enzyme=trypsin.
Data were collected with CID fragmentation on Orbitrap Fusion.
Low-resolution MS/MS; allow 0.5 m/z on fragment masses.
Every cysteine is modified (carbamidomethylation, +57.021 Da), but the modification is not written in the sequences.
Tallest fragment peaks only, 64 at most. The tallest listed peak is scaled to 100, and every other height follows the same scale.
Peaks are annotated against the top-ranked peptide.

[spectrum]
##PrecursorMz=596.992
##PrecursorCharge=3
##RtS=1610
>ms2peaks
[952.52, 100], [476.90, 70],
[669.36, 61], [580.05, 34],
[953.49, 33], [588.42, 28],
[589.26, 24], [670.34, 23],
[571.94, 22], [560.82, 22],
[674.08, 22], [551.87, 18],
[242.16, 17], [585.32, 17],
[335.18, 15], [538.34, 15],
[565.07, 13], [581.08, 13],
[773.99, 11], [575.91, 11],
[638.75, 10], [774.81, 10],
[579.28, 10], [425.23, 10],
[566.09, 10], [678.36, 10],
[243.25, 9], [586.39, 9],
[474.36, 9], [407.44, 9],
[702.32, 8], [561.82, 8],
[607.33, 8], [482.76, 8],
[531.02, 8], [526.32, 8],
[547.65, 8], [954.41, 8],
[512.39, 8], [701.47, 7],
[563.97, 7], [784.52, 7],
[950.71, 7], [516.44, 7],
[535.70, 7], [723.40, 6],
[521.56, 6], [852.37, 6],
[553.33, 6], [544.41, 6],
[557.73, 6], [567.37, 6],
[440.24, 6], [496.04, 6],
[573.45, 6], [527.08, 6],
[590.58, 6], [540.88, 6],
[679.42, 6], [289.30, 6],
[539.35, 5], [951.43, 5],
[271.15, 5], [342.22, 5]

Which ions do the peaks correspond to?
425.23  b4-H2O
482.76  b10 2+ or y15 3+
551.87  b12-H2O 2+
560.82  b12 2+
567.37  b6-H2O
585.32  b6
638.75  y13 2+
669.36  y6
670.34  y6 isotope
674.08  y14 2+
702.32  b15 2+
723.40  y15 2+
773.99  y16 2+

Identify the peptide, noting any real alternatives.
  ELTVAAKHGGGVPADNPR (near certain, 99%)

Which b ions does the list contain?
b6, b12 and b15.

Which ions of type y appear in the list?
y6, y13, y14, y15 and y16.

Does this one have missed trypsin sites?
1 left uncut: after K7.